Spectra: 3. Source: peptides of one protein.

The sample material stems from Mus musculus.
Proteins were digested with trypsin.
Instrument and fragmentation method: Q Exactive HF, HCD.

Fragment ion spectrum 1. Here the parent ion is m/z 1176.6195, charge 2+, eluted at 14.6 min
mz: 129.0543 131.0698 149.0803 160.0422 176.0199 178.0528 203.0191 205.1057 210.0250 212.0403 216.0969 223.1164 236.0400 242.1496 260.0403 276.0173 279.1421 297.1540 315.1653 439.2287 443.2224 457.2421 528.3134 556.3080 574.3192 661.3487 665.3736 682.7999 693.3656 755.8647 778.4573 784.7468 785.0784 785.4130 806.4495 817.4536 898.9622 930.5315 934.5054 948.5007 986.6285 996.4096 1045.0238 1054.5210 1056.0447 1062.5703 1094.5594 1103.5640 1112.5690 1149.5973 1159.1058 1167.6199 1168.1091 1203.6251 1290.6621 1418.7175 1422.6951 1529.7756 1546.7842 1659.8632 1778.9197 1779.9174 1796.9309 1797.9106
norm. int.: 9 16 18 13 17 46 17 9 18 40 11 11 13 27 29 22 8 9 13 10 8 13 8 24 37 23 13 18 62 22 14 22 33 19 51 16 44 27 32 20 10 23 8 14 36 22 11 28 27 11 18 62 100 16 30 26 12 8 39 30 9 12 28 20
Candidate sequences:
#1 IQSQVHLQQSGSELRSPGSSVK (confidence 0.99)
Fragment matches: y6 574.3192 | y7 +S 661.3487 | y8 +R 817.4536 | y9 +L 930.5315 | y12 +GSE 1203.6251 | y13 +S 1290.6621 | y14 +Q 1418.7175 | y15 +Q 1546.7842 | y16 +L 1659.8632 | y17 +H 1796.9309 | y17++ 898.9622 | y18++ +V 948.5007 | y20++ +SQ 1056.0447 | b2 +IQ 242.1496 | b4 +SQ 457.2421 | b5 +V 556.3080 | b6 +H 693.3656 | b7 +L 806.4495 | b8 +Q 934.5054 | b9 +Q 1062.5703 | b10 +S 1149.5973 | b13 +GSE 1422.6951 | b16 +LRS 1778.9197 | b21++ 1103.5640 | y17-NH3 1779.9174 | b4-H2O 439.2287 | b20-H2O++ 1045.0238 | b21-H2O++ 1094.5594 | a5 528.3134 | a6 665.3736 | a7 778.4573 | precursor-H2O++ 1167.6199 | precursor-NH3++ 1168.1091 | internal QS 216.0969 | internal SQV-H2O 297.1540 | internal SQV 315.1653 | internal QSQV 443.2224

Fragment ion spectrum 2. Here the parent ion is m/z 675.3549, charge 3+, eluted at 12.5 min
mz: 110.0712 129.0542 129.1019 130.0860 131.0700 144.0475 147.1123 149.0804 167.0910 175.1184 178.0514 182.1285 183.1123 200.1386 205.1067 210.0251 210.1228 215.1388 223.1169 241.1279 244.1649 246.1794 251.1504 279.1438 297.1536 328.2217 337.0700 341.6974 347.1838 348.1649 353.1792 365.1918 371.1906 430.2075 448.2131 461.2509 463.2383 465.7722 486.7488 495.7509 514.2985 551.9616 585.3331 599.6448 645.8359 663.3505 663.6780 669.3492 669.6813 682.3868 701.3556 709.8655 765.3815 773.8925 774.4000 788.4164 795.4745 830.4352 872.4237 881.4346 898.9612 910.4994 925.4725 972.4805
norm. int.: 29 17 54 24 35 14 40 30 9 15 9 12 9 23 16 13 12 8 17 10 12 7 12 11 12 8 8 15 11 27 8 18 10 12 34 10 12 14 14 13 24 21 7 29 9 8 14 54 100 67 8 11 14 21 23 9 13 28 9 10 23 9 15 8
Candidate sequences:
#1 QVHLQQSGSELRSPGSSVK (confidence 0.99)
Fragment matches: y1 +K 147.1123 | y2 +V 246.1794 | y9++ 465.7722 | y13++ 645.8359 | y14++ +Q 709.8655 | y15++ +Q 773.8925 | y16++ +L 830.4352 | y17++ +H 898.9612 | y17+++ 599.6448 | b3 +QVH 365.1918 | b14++ 774.4000 | y1-H2O 129.1019 | y1-NH3 130.0860 | y14-NH3++ 701.3556 | b2-H2O 210.1228 | b3-H2O 347.1838 | b3-NH3 348.1649 | b4-NH3 461.2509 | b14-H2O++ 765.3815 | b17-NH3++ 881.4346 | a2 200.1386 | precursor-H2O+++ 669.3492 | precursor-NH3+++ 669.6813 | internal HL 251.1504 | Imm-H 110.0712

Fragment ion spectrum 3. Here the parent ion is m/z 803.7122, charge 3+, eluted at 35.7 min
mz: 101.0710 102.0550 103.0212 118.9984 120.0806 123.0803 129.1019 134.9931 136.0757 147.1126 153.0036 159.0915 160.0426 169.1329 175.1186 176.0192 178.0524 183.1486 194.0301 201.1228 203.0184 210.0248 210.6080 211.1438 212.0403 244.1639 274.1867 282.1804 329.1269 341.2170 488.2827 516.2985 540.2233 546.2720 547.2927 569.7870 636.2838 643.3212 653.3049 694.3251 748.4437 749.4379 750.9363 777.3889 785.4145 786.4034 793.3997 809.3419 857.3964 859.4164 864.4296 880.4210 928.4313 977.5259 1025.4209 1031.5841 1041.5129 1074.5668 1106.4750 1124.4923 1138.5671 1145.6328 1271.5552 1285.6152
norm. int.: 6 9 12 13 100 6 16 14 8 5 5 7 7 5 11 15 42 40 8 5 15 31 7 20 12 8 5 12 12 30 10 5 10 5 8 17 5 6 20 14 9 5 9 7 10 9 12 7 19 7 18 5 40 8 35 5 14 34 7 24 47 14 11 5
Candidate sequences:
#1 LSCKDFDSEVFPIAYM[Oxidation]SWVR (confidence 0.95)
Fragment matches: y1 +R 175.1186 | y2 +V 274.1867 | y4 +SW 547.2927 | y6 +YM[Oxidation] 857.3964 | y7 +A 928.4313 | y8 +I 1041.5129 | y9 +P 1138.5671 | y9++ 569.7870 | y10++ +F 643.3212 | b2 +LS 201.1228 | b6 694.3251 | b7 +D 809.3419 | b9 +SE 1025.4209 | b10 +V 1124.4923 | b11 +F 1271.5552 | b11++ 636.2838 | y6-CH4SO 793.3997 | y7-CH4SO 864.4296 | y9-CH4SO 1074.5668 | b10-H2O 1106.4750 | internal PI-CO 183.1486 | internal PI 211.1438 | internal PIA 282.1804 | Imm-E 102.0550 | Imm-F 120.0806 | Imm-Y 136.0757 | Imm-W 159.0915

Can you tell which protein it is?
Immunoglobulin heavy variable V15-2 (Ighv15-2, A0A0A6YX72).

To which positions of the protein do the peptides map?
IQSQVHLQQSGSELRSPGSSVK (17-38), QVHLQQSGSELRSPGSSVK (20-38), LSCKDFDSEVFPIAYMSWVR (39-58).

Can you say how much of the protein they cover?
42 of 118 residues, which is 36%.